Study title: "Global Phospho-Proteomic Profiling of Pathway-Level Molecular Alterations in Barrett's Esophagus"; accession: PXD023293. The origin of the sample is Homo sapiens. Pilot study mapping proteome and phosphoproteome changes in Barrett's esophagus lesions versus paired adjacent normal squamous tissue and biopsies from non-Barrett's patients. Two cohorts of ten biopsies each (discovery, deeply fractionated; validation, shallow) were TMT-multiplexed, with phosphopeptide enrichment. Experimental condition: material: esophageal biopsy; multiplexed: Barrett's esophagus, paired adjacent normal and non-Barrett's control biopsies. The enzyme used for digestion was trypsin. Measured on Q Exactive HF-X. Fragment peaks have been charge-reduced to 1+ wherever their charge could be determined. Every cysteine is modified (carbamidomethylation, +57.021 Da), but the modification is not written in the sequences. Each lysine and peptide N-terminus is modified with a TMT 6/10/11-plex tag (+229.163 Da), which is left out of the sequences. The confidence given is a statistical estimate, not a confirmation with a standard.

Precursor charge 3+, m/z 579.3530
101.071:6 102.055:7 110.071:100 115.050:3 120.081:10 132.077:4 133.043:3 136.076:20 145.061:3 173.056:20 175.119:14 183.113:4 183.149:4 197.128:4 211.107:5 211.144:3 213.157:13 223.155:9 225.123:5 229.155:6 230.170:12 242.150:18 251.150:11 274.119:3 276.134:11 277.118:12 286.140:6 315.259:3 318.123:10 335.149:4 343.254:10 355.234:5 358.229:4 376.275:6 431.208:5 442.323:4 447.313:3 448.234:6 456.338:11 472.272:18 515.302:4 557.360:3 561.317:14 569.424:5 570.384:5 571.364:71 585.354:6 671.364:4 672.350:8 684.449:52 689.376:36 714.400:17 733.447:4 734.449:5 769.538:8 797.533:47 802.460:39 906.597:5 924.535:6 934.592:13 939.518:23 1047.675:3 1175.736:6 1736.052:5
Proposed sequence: LLDLLHLQLICR
Certainty: confident
Mods: only the fixed ones | Monoisotopic mass: 1735.0381 Da | Matched intensity: 70% | Bond coverage: 11 of 11 | From protein: Spectrin alpha chain, erythrocytic 1 (SPTA1, P02549) | Protein positions: 789-800 | Protein's organism: Homo sapiens
Matched peaks:
* 101.071 = immonium Q
* 110.071 = immonium H
* 133.043 = immonium C(cam)
* 175.119 = y1
* 223.155 = int(LH-CO)
* 230.170 = tag ion
* 242.150 = int(LQ)
* 251.150 = int(LH)
* 274.119 = int(IC)
* 315.259 = a1
* 318.123 = y2-NH3
* 335.149 = y2
* 343.254 = b1
* 355.234 = int(LQL)
* 431.208 = y3-NH3
* 448.234 = y3
* 456.338 = b2
* 561.317 = y4
* 571.364 = b3
* 672.350 = y5-NH3
* 684.449 = b4
* 689.376 = y5
* 769.538 = a5
* 797.533 = b5
* 802.460 = y6
* 906.597 = a6
* 934.592 = b6
* 939.518 = y7
* 1047.675 = b7
* 1175.736 = b8
* 1736.052 = parent